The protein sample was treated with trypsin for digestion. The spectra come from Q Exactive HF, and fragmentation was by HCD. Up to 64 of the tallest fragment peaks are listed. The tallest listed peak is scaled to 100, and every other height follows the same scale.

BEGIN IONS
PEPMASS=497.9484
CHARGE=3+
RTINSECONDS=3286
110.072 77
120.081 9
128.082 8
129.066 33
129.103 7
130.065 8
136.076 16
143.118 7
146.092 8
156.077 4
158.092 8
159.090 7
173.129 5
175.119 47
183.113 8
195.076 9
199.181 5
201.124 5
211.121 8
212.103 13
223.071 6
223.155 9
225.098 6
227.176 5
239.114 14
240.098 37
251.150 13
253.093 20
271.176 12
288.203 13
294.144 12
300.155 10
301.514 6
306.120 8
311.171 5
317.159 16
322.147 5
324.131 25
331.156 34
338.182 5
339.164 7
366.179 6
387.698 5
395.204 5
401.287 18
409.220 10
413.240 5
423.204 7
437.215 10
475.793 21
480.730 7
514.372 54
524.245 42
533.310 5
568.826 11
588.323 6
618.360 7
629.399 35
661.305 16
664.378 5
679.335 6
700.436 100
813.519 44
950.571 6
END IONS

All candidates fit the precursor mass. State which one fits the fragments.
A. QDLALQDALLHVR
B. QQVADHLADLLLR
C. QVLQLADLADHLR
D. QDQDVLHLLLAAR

B fits best. Matches among the b and y ions: 1 for A, 12 for B, 2 for C and 2 for D.

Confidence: 0.99
Peak assignments: 110.072 Imm-H, 158.092 y(1)-NH3, 175.119 y(1), 199.181 internal-LL-CO, 223.155 internal-HL-CO, 225.098 internal-DH-CO, 227.176 internal-LL, 239.114 b(2)-H2O, 240.098 b(2)-NH3, 251.150 internal-HL, 253.093 internal-DH, 271.176 y(2)-NH3, 288.203 y(2), 300.155 internal-LAD, 324.131 internal-ADH, 331.156 b(6)-H2O++, 338.182 b(3)-H2O, 339.164 b(3)-NH3, 366.179 internal-DHL, 387.698 b(7)-H2O++, 401.287 y(3), 409.220 b(4)-H2O, 413.240 internal-LADL, 437.215 internal-ADHL, 475.793 y(8)++, 480.730 b(9)-H2O++, 514.372 y(4), 524.245 b(5)-H2O, 533.310 y(9)++, 568.826 y(10)++, 618.360 y(11)++, 629.399 y(5), 661.305 b(6)-H2O, 700.436 y(6), 813.519 y(7), 950.571 y(8)